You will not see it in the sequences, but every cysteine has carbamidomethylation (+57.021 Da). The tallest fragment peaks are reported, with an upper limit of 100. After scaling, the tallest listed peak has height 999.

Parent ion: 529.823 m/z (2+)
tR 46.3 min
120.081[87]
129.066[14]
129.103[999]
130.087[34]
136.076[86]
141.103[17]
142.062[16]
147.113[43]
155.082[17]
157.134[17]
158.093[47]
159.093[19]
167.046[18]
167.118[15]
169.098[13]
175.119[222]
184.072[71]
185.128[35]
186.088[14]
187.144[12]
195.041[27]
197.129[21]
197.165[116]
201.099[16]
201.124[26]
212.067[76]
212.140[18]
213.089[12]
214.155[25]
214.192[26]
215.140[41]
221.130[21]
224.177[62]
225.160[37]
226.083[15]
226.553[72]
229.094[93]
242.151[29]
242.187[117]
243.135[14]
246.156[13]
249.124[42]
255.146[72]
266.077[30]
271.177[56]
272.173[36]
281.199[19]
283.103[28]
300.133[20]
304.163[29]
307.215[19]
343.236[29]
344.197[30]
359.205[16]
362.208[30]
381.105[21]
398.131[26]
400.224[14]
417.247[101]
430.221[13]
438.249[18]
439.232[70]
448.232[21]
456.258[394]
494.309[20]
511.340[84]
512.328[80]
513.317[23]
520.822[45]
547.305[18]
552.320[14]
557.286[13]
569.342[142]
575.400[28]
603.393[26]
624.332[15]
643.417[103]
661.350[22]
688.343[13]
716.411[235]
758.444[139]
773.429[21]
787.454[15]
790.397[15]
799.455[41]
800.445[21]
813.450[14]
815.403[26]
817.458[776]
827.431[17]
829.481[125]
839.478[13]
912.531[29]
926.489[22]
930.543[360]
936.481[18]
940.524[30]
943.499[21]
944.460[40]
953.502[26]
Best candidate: KLTFLPSPR (secure)
Modified residues: none; Formula: C50H83N13O12; Intensity explained: 48%; Backbone bonds with an ion: 8 of 8; Precursor neutral mass: 1057.631 Da
Fragment ions:
m/z 120.081: immonium F
m/z 158.093: y1-NH3+
m/z 175.119: y1+
m/z 187.144: int. LT-CO
m/z 197.129: int. LT-H2O
m/z 214.192: a2+
m/z 215.140: int. LT
m/z 221.130: int. TF-CO
m/z 224.177: b2-H2O+
m/z 225.160: b2-NH3+
m/z 242.187: b2+
m/z 249.124: int. TF
m/z 255.146: y2-NH3+
m/z 272.173: y2+
m/z 343.236: b3+
m/z 344.197: int. LTF-H2O
m/z 359.205: y3+
m/z 362.208: int. LTF
m/z 400.224: y7-H2O++
m/z 438.249: y4-H2O+
m/z 439.232: y4-NH3+
m/z 456.258: y4+
m/z 520.822: precursor-H2O++
m/z 552.320: y5-NH3+
m/z 569.342: y5+
m/z 603.393: b5+
m/z 716.411: y6+
m/z 799.455: y7-H2O+
m/z 817.458: y7+
m/z 912.531: y8-H2O+
m/z 930.543: y8+
Another precursor seems to contribute: NNADLILER/2 at m/z 529.28, with b2+ 229.094, b3+ 300.133, y2+ 304.163, y3+ 417.247, y5+ 643.417, y6+ 758.444, y7+ 829.481

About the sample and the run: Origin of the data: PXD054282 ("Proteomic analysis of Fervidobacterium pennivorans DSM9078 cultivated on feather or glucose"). Taxon: Fervidobacterium pennivorans DSM 9078. The digesting enzyme was trypsin. MS instrument: Orbitrap Exploris 480.